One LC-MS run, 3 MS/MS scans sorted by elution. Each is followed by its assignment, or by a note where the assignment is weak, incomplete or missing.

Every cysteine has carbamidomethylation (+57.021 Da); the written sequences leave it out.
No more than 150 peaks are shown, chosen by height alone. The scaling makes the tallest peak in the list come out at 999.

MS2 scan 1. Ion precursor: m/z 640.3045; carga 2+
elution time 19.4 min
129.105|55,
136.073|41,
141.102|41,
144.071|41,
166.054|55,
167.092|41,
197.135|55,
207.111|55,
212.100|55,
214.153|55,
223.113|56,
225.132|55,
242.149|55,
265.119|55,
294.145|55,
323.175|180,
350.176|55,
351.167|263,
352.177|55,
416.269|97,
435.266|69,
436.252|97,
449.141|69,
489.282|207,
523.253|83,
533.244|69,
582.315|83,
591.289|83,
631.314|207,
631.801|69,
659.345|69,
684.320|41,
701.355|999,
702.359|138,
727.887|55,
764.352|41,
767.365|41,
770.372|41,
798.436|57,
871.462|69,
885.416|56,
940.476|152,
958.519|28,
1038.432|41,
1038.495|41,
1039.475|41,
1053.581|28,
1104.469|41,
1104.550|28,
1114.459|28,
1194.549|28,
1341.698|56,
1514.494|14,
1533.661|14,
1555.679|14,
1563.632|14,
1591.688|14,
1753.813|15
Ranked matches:
1) QIS[+79.9663]GIPDSINR (confidence 0.75)
2) something else (confidence 0.25)
Ions assigned: 701.355 y6, 489.282 y4, 940.476 y9-H3PO4, 702.359 y6 isotope, 871.462 y8, 449.141 b4-NH3, 631.801 p-NH3^2, 214.153 a2, 242.149 b2, 294.145 y5-NH3^2, 684.320 y6-NH3, 1053.581 y10-H3PO4

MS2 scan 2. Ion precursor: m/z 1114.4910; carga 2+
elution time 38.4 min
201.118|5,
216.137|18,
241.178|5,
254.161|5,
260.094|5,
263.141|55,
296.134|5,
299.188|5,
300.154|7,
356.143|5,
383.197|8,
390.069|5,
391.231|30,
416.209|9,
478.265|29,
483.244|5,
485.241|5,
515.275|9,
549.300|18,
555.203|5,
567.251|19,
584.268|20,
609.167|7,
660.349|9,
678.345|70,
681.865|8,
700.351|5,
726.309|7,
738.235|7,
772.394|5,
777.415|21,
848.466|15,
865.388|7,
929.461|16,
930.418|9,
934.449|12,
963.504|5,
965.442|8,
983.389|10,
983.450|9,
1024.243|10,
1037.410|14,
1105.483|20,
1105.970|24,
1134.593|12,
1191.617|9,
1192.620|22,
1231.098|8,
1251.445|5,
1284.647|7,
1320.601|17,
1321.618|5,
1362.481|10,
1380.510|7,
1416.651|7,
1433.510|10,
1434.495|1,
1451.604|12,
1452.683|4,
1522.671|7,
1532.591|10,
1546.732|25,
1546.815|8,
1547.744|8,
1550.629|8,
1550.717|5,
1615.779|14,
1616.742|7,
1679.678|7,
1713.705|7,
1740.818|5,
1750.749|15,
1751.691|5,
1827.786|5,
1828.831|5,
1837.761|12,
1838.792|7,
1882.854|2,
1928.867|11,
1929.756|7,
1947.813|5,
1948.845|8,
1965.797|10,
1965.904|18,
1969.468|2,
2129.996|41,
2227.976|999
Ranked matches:
1) IY[+79.9663]PT[+79.9663]VDPKM[+15.9949]DPVFASMLK (confidence 0.20)
2) NMAVGNGY[+79.9663]RAGFMAVMSMLK (confidence 0.10)
3) something else (confidence 0.70)
More than one peptide fits the precursor and some of the fragments.
Ions assigned, taking the likeliest candidate: 2227.976 p, 391.231 y3, 478.265 y4, 1105.970 p-NH3^2, 777.415 y7-H2O, 1105.483 p-H2O^2, 549.300 y5, 1750.749 b14, 1837.761 b15, 1532.591 b12, 1433.510 b11, 1679.678 b13

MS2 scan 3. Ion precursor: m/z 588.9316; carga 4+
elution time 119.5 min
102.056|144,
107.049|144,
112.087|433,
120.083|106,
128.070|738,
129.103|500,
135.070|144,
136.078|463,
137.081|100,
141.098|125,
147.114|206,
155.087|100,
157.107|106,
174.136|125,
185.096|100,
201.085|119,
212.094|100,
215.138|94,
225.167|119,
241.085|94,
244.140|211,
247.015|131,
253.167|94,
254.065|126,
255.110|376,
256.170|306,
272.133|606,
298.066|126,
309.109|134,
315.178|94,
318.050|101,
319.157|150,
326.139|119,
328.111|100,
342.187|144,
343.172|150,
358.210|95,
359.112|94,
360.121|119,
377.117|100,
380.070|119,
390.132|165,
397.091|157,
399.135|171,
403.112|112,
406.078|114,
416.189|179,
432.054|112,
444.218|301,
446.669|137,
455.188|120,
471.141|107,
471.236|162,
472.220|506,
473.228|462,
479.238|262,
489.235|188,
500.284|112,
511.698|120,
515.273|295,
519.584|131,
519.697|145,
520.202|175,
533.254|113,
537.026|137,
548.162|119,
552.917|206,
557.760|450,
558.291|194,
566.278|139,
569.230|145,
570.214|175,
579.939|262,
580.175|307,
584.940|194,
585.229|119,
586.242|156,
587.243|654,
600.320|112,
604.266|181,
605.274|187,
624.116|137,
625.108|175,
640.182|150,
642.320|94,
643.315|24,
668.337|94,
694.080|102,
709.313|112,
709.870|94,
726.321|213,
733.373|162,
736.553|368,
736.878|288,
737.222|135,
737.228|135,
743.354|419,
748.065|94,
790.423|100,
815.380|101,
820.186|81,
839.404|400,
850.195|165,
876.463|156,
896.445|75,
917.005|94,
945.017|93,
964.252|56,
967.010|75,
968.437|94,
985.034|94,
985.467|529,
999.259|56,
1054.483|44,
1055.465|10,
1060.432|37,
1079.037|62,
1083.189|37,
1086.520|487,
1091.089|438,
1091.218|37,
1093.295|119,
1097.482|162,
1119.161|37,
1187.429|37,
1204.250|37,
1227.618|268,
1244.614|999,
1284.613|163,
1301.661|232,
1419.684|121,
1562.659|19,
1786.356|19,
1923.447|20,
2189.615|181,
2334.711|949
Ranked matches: not identified

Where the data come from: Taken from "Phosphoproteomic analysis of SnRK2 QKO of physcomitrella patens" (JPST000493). The study looks for phosphoproteins that act downstream of SnRK2 protein kinases in abscisic acid (ABA) signalling in the moss Physcomitrella patens. Phosphoproteomes of a SnRK2 quadruple knockout mutant were measured by label-free LC-MS/MS, presumably alongside wild type. The sample: organism: Physcomitrella patens. Protease: trypsin. Mass spectrometer used: TripleTOF 5600.